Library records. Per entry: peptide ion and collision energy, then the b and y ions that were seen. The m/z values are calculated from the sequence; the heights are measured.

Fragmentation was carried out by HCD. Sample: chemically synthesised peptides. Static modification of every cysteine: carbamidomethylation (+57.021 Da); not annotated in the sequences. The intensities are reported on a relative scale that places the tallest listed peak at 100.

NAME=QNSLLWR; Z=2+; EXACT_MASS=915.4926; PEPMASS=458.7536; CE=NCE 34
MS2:
788.441[15%] "y6"
674.398[69%] "y5"
587.366[27%] "y4"
474.282[100%] "y3"
361.198[68%] "y2"
330.141[2%] "b3"
243.109[5%] "b2"
175.119[80%] "y1"
$$$$

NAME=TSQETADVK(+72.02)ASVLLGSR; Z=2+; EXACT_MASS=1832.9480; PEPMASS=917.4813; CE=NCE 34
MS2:
1517.817[30%] "y14"
1388.774[59%] "y13"
1287.727[69%] "y12"
1216.690[80%] "y11"
1190.554[1%] "b11"
1101.663[54%] "y10"
1032.484[2%] "b9"
1002.594[100%] "y9"
832.368[3%] "b8"
802.478[72%] "y8"
733.300[7%] "b7"
731.441[34%] "y7"
644.409[11%] "y6"
618.273[1%] "b6"
547.236[4%] "b5"
545.341[28%] "y5"
501.801[1%] "y9^2"
446.188[15%] "b4"
432.257[21%] "y4"
319.172[34%] "y3"
317.146[7%] "b3"
262.151[3%] "y2"
189.087[5%] "b2"
175.119[15%] "y1"
$$$$

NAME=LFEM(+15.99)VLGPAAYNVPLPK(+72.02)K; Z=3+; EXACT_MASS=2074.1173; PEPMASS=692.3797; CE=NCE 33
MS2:
1045.539[11%] "b10"
1030.593[14%] "y8"
974.502[8%] "b9"
867.530[7%] "y7"
806.412[18%] "b7"
753.487[5%] "y6"
749.390[7%] "b6"
654.419[74%] "y5"
636.306[5%] "b5"
557.366[9%] "y4"
537.238[7%] "b4"
515.800[23%] "y8^2"
444.282[100%] "y3"
347.229[7%] "y2"
327.713[7%] "y5^2"
261.160[8%] "b2"
147.113[13%] "y1"
$$$$

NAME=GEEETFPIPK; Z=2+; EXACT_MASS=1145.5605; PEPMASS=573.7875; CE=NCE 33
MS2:
960.504[16%] "y8"
831.461[24%] "y7"
702.419[18%] "y6"
601.371[13%] "y5"
454.302[34%] "y4"
357.250[3%] "y3"
316.114[7%] "b3"
244.166[100%] "y2"
187.071[42%] "b2"
147.113[27%] "y1"
$$$$

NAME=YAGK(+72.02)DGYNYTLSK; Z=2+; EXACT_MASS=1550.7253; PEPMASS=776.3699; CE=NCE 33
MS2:
1388.669[12%] "y12"
1317.632[41%] "y11"
1260.611[9%] "y10"
1104.463[2%] "b9"
1060.495[100%] "y9"
945.468[59%] "y8"
941.400[4%] "b8"
888.446[13%] "y7"
827.357[4%] "b7"
725.383[26%] "y6"
694.838[1%] "y12^2"
664.294[2%] "b6"
659.320[1%] "y11^2"
630.809[4%] "y10^2"
611.340[20%] "y5"
607.272[5%] "b5"
492.245[6%] "b4"
448.277[32%] "y4"
347.229[27%] "y3"
292.129[8%] "b3"
235.108[42%] "b2"
234.145[41%] "y2"
147.113[14%] "y1"
$$$$

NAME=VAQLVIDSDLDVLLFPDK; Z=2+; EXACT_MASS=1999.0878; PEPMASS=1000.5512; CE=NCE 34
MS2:
1701.931[3%] "y15"
1588.847[10%] "y14"
1489.778[19%] "y13"
1376.694[34%] "y12"
1261.667[11%] "y11"
1059.609[4%] "y9"
831.497[7%] "y7"
732.429[14%] "y6"
688.851[3%] "y12^2"
624.408[3%] "b6"
619.345[16%] "y5"
511.324[17%] "b5"
506.261[48%] "y4"
412.255[53%] "b4"
359.193[80%] "y3"
299.171[100%] "b3"
262.140[11%] "y2"
171.113[21%] "b2"
147.113[8%] "y1"
$$$$

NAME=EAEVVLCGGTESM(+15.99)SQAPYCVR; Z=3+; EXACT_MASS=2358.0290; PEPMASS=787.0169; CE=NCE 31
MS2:
1501.641[2%] "y13"
1444.620[1%] "y12"
1232.546[2%] "b12"
1015.461[6%] "y18^2"
980.462[2%] "y8"
915.424[6%] "b9"
858.403[4%] "b8"
801.381[2%] "b7"
765.371[5%] "y6"
641.350[25%] "b6"
597.281[6%] "y4"
528.266[37%] "b5"
429.198[70%] "b4"
330.130[55%] "b3"
274.187[11%] "y2"
201.087[26%] "b2"
175.119[100%] "y1"
$$$$

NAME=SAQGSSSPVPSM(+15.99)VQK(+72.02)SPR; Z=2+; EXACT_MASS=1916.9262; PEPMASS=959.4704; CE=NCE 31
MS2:
1759.864[2%] "y16"
1631.806[5%] "y15"
1574.784[2%] "y14"
1487.752[1%] "y13"
1400.720[2%] "y12"
1313.688[19%] "y11"
1231.562[1%] "b13"
1216.635[2%] "y10"
1117.567[100%] "y9"
1020.514[5%] "y8"
801.374[11%] "b9"
786.447[7%] "y6"
780.372[4%] "b15^2"
700.864[1%] "y12^2"
687.378[8%] "y5"
657.348[9%] "y11^2"
605.253[12%] "b7"
559.320[2%] "y4"
559.287[18%] "y9^2"
518.221[11%] "b6"
431.188[17%] "b5"
359.204[23%] "y3"
344.156[21%] "b4"
287.135[14%] "b3"
272.172[38%] "y2"
175.119[76%] "y1"
159.076[12%] "b2"
$$$$